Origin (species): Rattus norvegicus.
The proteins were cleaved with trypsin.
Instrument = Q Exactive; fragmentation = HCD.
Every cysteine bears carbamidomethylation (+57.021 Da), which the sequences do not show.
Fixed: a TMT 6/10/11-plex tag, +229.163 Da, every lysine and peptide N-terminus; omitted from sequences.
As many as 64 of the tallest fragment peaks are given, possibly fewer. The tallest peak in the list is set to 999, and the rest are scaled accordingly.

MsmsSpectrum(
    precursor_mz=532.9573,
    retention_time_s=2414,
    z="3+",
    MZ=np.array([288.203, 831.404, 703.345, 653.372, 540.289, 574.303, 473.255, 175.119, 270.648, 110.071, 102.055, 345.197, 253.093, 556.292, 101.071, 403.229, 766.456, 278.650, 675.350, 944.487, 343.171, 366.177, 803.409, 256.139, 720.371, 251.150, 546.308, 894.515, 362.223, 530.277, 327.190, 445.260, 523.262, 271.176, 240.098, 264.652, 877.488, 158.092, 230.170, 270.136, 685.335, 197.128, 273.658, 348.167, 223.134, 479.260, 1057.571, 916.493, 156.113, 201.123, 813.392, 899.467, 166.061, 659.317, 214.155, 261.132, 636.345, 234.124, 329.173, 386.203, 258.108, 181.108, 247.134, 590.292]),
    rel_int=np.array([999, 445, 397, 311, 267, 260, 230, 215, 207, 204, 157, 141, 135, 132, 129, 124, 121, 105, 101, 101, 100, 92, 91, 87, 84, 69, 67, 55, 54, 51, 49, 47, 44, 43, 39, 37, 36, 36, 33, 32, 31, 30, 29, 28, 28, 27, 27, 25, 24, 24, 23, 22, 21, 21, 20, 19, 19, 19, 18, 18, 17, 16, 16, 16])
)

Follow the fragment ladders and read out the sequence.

Precursor m/z 532.9573 at 3+ works out to 1595.850 Da neutral mass.

We read the y series from the C-terminus, starting from water plus a proton (19.018):
y1 175.119: +156.101 = R
y2 288.203: +113.084 = L/I
y3 403.229: +115.026 = D
y4 540.289: +137.060 = H
y5 653.372: +113.083 = L/I
y6 766.456: +113.084 = L/I
y7 894.515: +128.059 = Q
Gap between the last y ion and the whole peptide (MH+): 702.34 = a gap that this step does not resolve

From a start of one proton (1.007), the b ions read from the N-terminal end:
b1 345.197: +344.190 = D with the terminal +229.16
b2 473.255: +128.058 = Q
b3 574.303: +101.048 = T
b4 703.345: +129.042 = E
b5 831.404: +128.059 = Q
b6 944.487: +113.083 = L/I
b7 1057.571: +113.084 = L/I

The peptide matched here is DQTEQILHDIR; its mass is calculated as 1595.847 Da. The steps do not tell L from I, so the letters chosen there are not shown by the ladders.

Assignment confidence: 0.99
Annotation: y1 (175.119); y2 (288.203); y3 (403.229); y4 (540.289); y4^2 (270.648); y5 (653.372); y5^2 (327.190); y6 (766.456); y7 (894.515); b1 (345.197); b2 (473.255); b3 (574.303); b4 (703.345); b5 (831.404); b6 (944.487); b7 (1057.571); y1-NH3 (158.092); y2-NH3 (271.176); y3-NH3 (386.203); y4-NH3 (523.262); y5-NH3 (636.345); y7-NH3 (877.488); b3-H2O (556.292); b4-H2O (685.335); b5-H2O (813.392); a2 (445.260); a3 (546.308); a4 (675.350); a5 (803.409); a6 (916.493); EQ-H2O internal (240.098); LH internal (251.150); HD internal (253.093); EQ internal (258.108); LHD internal (366.177); ILHD internal (479.260); immonium Q (101.071); immonium E (102.055); immonium H (110.071); whole tag (230.170)